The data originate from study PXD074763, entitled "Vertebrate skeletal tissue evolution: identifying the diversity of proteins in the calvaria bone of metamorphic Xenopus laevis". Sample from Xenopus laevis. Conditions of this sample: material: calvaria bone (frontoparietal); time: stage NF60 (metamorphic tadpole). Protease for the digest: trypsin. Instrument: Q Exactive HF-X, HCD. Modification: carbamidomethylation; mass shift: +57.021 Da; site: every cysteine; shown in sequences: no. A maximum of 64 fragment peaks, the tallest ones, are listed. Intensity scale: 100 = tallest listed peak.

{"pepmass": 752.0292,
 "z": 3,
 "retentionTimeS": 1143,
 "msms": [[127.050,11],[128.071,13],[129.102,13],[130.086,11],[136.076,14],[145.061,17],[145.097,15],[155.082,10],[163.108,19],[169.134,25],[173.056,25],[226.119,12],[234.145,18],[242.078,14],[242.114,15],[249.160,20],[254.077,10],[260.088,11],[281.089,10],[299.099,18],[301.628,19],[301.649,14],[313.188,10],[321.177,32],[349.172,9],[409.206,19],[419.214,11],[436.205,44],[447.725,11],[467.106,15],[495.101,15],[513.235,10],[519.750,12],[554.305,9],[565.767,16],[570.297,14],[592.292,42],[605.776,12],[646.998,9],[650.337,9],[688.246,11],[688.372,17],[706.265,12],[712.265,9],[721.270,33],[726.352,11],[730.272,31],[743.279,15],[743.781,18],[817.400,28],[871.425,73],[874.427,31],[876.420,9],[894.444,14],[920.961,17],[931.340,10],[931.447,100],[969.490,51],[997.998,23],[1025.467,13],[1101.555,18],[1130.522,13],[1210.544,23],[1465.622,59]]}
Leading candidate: not identified
Neutral mass: 2253.066 Da